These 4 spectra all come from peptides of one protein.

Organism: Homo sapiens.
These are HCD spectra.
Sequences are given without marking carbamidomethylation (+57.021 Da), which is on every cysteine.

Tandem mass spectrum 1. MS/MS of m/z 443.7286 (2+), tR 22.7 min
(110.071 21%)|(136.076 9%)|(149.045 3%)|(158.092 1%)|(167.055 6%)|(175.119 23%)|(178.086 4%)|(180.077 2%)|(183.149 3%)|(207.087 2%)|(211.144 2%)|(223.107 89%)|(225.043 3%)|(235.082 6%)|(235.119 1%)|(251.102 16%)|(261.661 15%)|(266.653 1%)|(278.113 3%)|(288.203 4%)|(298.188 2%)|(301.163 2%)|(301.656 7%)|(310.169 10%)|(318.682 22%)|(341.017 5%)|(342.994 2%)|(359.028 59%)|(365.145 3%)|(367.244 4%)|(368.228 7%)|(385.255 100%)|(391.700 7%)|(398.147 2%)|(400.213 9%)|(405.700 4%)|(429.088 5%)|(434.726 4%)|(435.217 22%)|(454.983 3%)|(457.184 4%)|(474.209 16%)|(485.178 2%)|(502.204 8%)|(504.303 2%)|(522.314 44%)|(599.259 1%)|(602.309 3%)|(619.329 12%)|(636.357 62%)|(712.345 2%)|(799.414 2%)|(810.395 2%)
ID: SYNHPIR
How sure: firm
Labelled peaks:
- imm(H), 110.071
- imm(Y), 136.076
- y1-NH3, 158.092
- y1, 175.119
- int. PI-CO, 183.149
- int. PI, 211.144
- a2, 223.107
- int. HP, 235.119
- b2, 251.102
- y4++, 261.661
- int. YN, 278.113
- y2, 288.203
- y5-NH3++, 310.169
- y5++, 318.682
- b3, 365.145
- y3-H2O, 367.244
- y3-NH3, 368.228
- y3, 385.255
- y6-NH3++, 391.700
- y6++, 400.213
- precursor-H2O++, 434.726
- precursor-NH3++, 435.217
- a4, 474.209
- b4-NH3, 485.178
- b4, 502.204
- y4-H2O, 504.303
- y4, 522.314
- b5, 599.259
- y5-NH3, 619.329
- y5, 636.357
- b6, 712.345
- y6, 799.414

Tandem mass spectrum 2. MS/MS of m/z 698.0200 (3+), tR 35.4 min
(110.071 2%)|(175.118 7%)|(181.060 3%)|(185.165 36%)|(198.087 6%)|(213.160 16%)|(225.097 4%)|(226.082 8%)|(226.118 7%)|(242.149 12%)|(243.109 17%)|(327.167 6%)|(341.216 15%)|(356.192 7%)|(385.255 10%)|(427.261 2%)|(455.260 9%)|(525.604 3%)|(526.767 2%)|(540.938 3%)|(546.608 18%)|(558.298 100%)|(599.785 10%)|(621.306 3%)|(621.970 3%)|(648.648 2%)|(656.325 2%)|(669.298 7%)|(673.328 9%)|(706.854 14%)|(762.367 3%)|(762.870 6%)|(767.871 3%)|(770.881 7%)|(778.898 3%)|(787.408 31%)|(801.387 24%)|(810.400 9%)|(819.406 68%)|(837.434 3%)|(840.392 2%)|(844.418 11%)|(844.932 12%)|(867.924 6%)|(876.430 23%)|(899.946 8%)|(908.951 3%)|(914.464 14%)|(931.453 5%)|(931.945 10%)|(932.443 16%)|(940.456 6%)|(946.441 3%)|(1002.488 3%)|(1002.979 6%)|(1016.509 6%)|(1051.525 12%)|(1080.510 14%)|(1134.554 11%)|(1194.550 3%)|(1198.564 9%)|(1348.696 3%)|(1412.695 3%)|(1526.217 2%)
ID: VLQNPQTIM(ox)HIQDPASQR
How sure: good
Labelled peaks:
- imm(H), 110.071
- y1, 175.118
- a2, 185.165
- b2, 213.160
- int. PQ, 226.118
- int. LQ, 242.149
- int. QN, 243.109
- int. PQT, 327.167
- b3, 341.216
- int. LQN, 356.192
- b4, 455.260
- y5, 558.298
- y10++, 599.785
- y11++, 656.325
- y6, 673.328
- y12++, 706.854
- y13-NH3++, 762.367
- y13-NH3++ 13C, 762.870
- y13++, 770.881
- y14-CH4SO++, 787.408
- y7, 801.387
- y14-H2O++, 810.400
- y14++, 819.406
- y15-NH3++, 867.924
- y15++, 876.430
- y8, 914.464
- y16-H2O++, 931.453
- y16-NH3++, 931.945
- y16-NH3++ 13C, 932.443
- y16++, 940.456
- y9, 1051.525
- y10, 1198.564
- y12-CH4SO, 1348.696
- y12, 1412.695

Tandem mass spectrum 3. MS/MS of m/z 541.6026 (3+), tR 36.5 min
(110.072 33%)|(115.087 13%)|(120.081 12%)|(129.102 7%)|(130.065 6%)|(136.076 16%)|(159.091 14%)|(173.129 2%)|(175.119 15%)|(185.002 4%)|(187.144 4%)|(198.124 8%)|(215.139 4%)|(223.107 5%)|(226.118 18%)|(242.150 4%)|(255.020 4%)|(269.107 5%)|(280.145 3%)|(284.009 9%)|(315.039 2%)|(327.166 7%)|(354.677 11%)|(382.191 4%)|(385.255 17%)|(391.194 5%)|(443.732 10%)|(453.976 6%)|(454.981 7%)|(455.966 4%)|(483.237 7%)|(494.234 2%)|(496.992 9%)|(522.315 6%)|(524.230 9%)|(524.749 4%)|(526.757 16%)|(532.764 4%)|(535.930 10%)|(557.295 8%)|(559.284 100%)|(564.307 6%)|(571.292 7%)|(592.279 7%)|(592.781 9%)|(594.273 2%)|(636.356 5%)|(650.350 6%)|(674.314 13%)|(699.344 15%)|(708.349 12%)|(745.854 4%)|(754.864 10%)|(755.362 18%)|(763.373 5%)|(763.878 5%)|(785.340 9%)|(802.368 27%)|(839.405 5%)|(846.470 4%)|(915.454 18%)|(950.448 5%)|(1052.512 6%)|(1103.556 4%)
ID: PQTIMHIQDPASQ(deam)R
How sure: firm
Labelled peaks:
- imm(H), 110.072
- y1, 175.119
- int. TI-CO, 187.144
- a2, 198.124
- int. TI, 215.139
- y4-NH3++, 223.107
- b2, 226.118
- int. IQ, 242.150
- int. MH, 269.107
- y5++, 280.145
- b3, 327.166
- b6++, 354.677
- int. IMH, 382.191
- y3, 391.194
- int. TIMH, 483.237
- int. HIQD, 494.234
- y9++, 526.757
- b9++, 532.764
- precursor-NH3+++, 535.930
- y5, 559.284
- b5, 571.292
- y10++, 592.279
- y10++ 13C, 592.781
- y6, 674.314
- y12++, 699.344
- b6, 708.349
- y13-NH3++, 754.864
- y13-NH3++ 13C, 755.362
- y13++, 763.373
- y13++ 13C, 763.878
- y7-NH3, 785.340
- y7, 802.368
- y8, 915.454
- y9, 1052.512

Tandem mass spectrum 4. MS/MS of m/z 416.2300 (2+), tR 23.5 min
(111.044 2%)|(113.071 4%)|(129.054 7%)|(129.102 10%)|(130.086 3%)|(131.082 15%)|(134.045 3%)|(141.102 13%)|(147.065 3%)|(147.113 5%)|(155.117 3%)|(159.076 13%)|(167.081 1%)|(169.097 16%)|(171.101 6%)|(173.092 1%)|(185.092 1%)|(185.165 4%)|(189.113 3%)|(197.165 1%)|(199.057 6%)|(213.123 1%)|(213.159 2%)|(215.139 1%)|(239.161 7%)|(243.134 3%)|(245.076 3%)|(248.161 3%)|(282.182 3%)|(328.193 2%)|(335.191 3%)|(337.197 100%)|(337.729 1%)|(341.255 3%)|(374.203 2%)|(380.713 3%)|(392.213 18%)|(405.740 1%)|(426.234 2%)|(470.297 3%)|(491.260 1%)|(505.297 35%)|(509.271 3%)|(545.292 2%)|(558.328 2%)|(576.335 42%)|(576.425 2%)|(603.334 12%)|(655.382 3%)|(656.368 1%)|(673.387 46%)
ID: ASPALGSTK
How sure: firm
Labelled peaks:
- y1-H2O, 129.102
- y1-NH3, 130.086
- a2, 131.082
- int. PA-CO, 141.102
- y1, 147.113
- b2, 159.076
- int. SP-H2O, 167.081
- int. PA, 169.097
- int. SP, 185.092
- y2, 248.161
- int. PAL, 282.182
- y7-H2O++, 328.193
- y3, 335.191
- y7++, 337.197
- y4-H2O, 374.203
- y8++, 380.713
- y4, 392.213
- int. PALGS, 426.234
- y5, 505.297
- y6-H2O, 558.328
- y6, 576.335
- y7-H2O, 655.382
- y7, 673.387

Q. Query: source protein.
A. NAD kinase (NADK, O95544).

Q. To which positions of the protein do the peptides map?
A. SYNHPIR (33-39), ASPALGSTK (49-57), VLQNPQTIMHIQDPASQR (80-97), PQTIMHIQDPASQR (84-97).

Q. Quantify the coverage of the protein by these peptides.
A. 34 out of 446 residues (8%).